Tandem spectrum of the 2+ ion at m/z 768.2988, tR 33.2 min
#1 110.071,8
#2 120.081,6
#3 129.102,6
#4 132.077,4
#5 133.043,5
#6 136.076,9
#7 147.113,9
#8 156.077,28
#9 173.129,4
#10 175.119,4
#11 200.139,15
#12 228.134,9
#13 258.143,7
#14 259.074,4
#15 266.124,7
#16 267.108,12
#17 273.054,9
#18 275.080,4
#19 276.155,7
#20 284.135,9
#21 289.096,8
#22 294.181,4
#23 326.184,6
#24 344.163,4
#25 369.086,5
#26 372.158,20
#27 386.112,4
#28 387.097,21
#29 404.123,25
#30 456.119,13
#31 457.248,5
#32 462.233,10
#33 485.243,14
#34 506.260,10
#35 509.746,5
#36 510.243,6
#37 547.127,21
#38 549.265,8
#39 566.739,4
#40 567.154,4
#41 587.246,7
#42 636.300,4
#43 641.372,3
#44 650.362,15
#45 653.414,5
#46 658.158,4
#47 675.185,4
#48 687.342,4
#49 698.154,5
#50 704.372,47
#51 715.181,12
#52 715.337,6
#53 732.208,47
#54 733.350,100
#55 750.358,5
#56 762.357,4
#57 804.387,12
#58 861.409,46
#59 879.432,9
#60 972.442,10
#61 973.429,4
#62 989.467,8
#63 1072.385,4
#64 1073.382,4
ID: C[Pyro-carbamidomethyl]ENC[Carbamidomethyl]QGAPSSWEK
Probability correct: 0.75
Precursor neutral mass: 1534.583 Da
Explained peaks: 147.113 = y1 | 276.155 = y2 | 462.233 = y3 | 549.265 = y4 | 636.300 = y5 | 733.350 = y6 | 804.387 = y7 | 861.409 = y8 | 989.467 = y9 | 273.054 = b2 | 387.097 = b3 | 547.127 = b4 | 675.185 = b5 | 732.208 = b6 | 129.102 = y1-H2O | 258.143 = y2-H2O | 715.337 = y6-H2O | 972.442 = y9-NH3 | 566.739 = y10-NH3(2+) | 369.086 = b3-H2O | 658.158 = b5-NH3 | 715.181 = b6-NH3 | 275.080 = NC[Carbamidomethyl] internal | 289.096 = C[Carbamidomethyl]Q internal | 386.112 = ENC[Carbamidomethyl]-H2O internal | 404.123 = ENC[Carbamidomethyl] internal | 587.246 = PSSWE internal | 133.043 = immonium C(cam)

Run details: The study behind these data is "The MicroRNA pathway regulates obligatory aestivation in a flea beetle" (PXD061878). Material from Psylliodes chrysocephalus was analysed. Recorded for this sample: material: whole body, adult females (pool of 4). Protein digestion was performed with trypsin. The spectra come from Q Exactive, and fragmentation was by HCD.